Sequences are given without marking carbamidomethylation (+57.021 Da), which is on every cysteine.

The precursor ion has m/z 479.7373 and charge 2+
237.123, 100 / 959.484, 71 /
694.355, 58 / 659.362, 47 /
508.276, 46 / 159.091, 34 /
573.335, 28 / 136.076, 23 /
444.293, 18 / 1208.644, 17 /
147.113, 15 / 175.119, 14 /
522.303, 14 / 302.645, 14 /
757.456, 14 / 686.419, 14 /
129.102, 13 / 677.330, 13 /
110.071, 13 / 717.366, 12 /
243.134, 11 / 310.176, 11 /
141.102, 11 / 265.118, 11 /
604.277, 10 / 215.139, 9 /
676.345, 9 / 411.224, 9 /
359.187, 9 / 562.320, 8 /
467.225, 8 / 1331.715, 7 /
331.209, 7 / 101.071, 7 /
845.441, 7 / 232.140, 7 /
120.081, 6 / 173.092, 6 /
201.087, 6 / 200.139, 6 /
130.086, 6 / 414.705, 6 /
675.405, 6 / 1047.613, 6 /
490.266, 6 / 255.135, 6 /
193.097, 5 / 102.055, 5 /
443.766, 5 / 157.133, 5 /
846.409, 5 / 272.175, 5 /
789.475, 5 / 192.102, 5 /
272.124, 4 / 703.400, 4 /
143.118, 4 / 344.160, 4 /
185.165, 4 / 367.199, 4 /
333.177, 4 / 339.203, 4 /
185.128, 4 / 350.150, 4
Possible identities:
- TYWPTYK [99%]
PTMs: none | Chemical formula: C48H63N9O12 | Calculated monoisotopic mass: 957.4596 Da | Precursor mass error: +0.4 ppm | Intensity explained: 41%
What each peak is: y1+ +K 147.11 | y2+ +Y 310.18 | y3+ +T 411.22 | y4+ +P 508.28 | y5+ +W 694.36 | b2+ +TY 265.12 | y1-H2O+ 129.10 | y1-NH3+ 130.09 | y4-H2O+ 490.27 | y5-H2O+ 676.35 | y5-NH3+ 677.33 | a2+ 237.12 | immonium Y 136.08 | immonium W 159.09

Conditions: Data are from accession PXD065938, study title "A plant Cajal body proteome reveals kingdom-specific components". Sample: Nicotiana benthamiana. Sample details: material: leaf nuclear fractions and isolated Cajal bodies; extract: fluorescence-activated sorted nuclei and particles, crosslink reversed; method: label-free, Orbitrap Exploris 480, top20 HCD; pooled peak list. Protease used: trypsin. Charge deconvolution was applied to those fragments whose charge was readable.